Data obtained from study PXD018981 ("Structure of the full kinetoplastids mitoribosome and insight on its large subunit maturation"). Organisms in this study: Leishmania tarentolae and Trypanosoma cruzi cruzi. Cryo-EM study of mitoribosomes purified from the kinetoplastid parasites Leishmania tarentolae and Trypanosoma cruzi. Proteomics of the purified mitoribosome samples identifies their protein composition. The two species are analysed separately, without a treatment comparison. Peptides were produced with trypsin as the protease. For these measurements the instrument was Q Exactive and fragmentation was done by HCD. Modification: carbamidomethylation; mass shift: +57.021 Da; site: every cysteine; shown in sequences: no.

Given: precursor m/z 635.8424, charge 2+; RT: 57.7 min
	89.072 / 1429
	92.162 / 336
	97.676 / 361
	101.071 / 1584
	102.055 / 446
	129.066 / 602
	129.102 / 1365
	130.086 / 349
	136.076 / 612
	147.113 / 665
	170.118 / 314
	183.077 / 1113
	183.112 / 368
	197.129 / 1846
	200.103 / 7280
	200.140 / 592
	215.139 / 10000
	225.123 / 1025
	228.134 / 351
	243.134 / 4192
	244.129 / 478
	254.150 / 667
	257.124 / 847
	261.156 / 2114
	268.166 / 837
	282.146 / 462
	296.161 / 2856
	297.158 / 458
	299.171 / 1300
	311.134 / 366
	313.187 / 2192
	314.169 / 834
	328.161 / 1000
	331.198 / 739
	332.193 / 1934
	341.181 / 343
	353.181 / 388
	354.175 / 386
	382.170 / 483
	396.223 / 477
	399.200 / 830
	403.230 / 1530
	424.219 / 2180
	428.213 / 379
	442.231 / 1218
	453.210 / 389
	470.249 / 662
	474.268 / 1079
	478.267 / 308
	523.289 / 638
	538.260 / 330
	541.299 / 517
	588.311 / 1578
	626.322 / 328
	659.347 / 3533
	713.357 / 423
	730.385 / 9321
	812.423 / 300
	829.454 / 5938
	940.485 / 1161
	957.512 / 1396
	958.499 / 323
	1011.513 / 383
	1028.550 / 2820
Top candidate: EIAQVAANAAANK (0.99)
Mods: none
Elemental formula: C53H91N17O19
Calculated monoisotopic mass: 1269.6677 Da
Explained intensity: 82%
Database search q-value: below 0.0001
Organism: Leishmania tarentolae
Order taken from the database: E1-I2
Identified fragments:
101.071 → immonium Q
102.055 → a(1)+
129.102 → y(1)-H2O+
130.086 → y(1)-NH3+
147.113 → y(1)+
200.103 → int AQ
200.140 → int QV-CO
215.139 → a(2)+
225.123 → b(2)-H2O+
228.134 → int QV
243.134 → b(2)+
244.129 → y(2)-NH3+
257.124 → int AAN
261.156 → y(2)+
296.161 → b(3)-H2O+
299.171 → int AQV
313.187 → int IAQ
314.169 → b(3)+
328.161 → int AANA
332.193 → y(3)+
403.230 → y(4)+
424.219 → b(4)-H2O+
442.231 → b(4)+
474.268 → y(5)+
523.289 → b(5)-H2O+
541.299 → b(5)+
588.311 → y(6)+
659.347 → y(7)+
713.357 → y(8)-NH3+
730.385 → y(8)+
812.423 → y(9)-NH3+
829.454 → y(9)+
940.485 → y(10)-NH3+
957.512 → y(10)+
1028.550 → y(11)+